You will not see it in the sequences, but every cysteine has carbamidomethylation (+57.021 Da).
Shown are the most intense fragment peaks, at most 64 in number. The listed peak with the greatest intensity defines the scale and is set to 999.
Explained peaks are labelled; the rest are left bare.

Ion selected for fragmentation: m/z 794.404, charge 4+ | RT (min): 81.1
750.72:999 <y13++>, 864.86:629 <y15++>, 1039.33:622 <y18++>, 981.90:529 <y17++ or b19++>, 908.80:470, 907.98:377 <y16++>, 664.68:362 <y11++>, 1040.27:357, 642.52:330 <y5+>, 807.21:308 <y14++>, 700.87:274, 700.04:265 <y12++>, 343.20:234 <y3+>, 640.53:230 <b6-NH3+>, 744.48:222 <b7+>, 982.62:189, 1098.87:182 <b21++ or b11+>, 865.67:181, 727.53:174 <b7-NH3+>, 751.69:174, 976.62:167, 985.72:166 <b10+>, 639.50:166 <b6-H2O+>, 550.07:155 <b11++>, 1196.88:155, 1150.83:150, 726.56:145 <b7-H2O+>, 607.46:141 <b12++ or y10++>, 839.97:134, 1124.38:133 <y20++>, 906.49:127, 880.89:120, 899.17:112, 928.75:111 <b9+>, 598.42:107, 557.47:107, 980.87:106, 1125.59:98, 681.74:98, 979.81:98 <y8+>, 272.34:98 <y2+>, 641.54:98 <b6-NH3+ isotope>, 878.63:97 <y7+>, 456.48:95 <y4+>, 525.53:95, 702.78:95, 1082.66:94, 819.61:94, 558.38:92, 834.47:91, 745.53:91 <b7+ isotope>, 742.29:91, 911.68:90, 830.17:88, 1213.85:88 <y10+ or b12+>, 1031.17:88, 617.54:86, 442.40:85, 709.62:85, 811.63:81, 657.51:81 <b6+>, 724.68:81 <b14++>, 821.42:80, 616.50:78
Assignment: QKTALDSPSGIDFSDITANSFTVHWIAPR (99%)
PTMs: none; Precursor neutral mass: 3173.587 Da; Stretches of unproven order: Q1-D6, P8-S9, D12-F13, N19-F21, V23-H24, P28-R29

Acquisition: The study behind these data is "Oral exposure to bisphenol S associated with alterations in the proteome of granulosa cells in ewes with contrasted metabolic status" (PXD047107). Species sampled: Ovis aries. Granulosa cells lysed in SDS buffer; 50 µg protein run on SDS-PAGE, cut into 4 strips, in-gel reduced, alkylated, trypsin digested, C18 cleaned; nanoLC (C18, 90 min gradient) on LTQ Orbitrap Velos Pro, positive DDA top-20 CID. Experimental condition: strain: Ile-de-France; material: granulosa cells from preovulatory follicles; fraction: gel band 1. The digestion used trypsin. Instrument of acquisition: LTQ Orbitrap Velos. Low-resolution MS/MS; allow 0.5 m/z on fragment masses.